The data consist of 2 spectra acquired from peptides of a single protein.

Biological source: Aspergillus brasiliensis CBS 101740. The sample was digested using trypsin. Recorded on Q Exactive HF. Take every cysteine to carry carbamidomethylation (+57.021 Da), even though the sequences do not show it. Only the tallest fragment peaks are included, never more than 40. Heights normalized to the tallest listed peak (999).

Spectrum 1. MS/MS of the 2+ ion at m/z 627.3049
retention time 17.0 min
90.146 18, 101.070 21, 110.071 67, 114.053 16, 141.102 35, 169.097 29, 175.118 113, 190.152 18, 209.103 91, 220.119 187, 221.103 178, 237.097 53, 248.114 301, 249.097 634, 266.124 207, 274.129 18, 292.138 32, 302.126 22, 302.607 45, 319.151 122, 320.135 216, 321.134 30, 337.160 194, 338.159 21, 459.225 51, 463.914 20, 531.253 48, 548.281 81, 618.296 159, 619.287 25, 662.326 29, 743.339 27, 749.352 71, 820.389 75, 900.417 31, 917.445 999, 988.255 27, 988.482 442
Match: QHAPASNPFER, probability 0.99
Assigned peaks:
y(1) +R	175.118
y(4) +PFE	548.281
y(5) +N	662.326
y(6) +S	749.352
y(7) +A	820.389
y(8) +P	917.445
y(8)^2	459.225
y(9) +A	988.482
b(2) +QH	266.124
b(3) +A	337.160
y(4)-NH3	531.253
y(8)-NH3	900.417
b(2)-H2O	248.114
b(2)-NH3	249.097
b(3)-H2O	319.151
b(3)-NH3	320.135
a(1)	101.070
p-H2O^2	618.296
AP-CO internal	141.102
AP internal	169.097
HA internal	209.103
H immonium	110.071

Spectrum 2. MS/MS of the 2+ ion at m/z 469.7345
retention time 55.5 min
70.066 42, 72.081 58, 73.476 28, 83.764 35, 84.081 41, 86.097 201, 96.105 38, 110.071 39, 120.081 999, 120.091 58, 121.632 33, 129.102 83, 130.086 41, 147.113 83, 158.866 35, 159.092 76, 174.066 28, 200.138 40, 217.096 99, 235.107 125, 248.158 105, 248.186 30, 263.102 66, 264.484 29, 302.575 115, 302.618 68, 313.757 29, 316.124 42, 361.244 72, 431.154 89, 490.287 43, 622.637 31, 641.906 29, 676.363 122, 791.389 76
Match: FDWELTK, probability 0.99
Assigned peaks:
y(1) +K	147.113
y(2) +T	248.158
y(3) +L	361.244
y(4) +E	490.287
y(5) +W	676.363
y(6) +D	791.389
b(2) +FD	263.102
y(1)-H2O	129.102
y(1)-NH3	130.086
a(2)	235.107
DWE internal	431.154
K-NH3 immonium	84.081
L/I immonium	86.097
F immonium	120.081
W immonium	159.092

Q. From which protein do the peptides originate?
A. Catalase-peroxidase (katG, A0A1L9UU10).

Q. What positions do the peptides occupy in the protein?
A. QHAPASNPFER (39-49), FDWELTK (352-358).

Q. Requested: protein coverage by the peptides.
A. They cover 2% of the protein, 18 of its 763 residues.